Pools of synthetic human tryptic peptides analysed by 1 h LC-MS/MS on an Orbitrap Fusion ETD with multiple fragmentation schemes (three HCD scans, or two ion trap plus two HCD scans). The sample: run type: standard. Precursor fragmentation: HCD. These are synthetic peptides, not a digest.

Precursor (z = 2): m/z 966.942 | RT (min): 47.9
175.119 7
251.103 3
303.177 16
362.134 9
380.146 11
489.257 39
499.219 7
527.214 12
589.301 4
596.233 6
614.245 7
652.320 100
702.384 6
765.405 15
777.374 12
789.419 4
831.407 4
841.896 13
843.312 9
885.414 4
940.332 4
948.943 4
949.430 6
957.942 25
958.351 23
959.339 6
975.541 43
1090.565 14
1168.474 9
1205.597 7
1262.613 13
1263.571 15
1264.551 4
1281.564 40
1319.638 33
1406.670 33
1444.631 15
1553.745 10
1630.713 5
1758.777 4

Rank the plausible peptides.
YSEFSGGDDPLIYWQR (confidence 99%)

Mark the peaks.
175.119 → y1
251.103 → b2
303.177 → y2
362.134 → b3-H2O
380.146 → b3
489.257 → y3
499.219 → a4
527.214 → b4
596.233 → b5-H2O
614.245 → b5
652.320 → y4
765.405 → y5
777.374 → y13^2
841.896 → y14^2
843.312 → b8
885.414 → y15^2
940.332 → b9-H2O
957.942 → prec-H2O^2
958.351 → b9
975.541 → y7
1090.565 → y8
1168.474 → b11
1205.597 → y9
1262.613 → y10
1281.564 → b12
1319.638 → y11
1406.670 → y12
1444.631 → b13
1553.745 → y13
1630.713 → b14
1758.777 → b15

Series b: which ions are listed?
b2, b3, b4, b5, b8, b9, b11, b12, b13, b14 and b15.

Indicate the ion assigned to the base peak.
m/z 652.320 is due to y4, that is, the last 4 residues (YWQR), charge 1+.

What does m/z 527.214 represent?
Identity of m/z 527.214: b4 - the first 4 residues (YSEF), charge 1+.

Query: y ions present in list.
y1, y2, y3, y4, y5, y7, y8, y9, y10, y11, y12, y13, y14 and y15.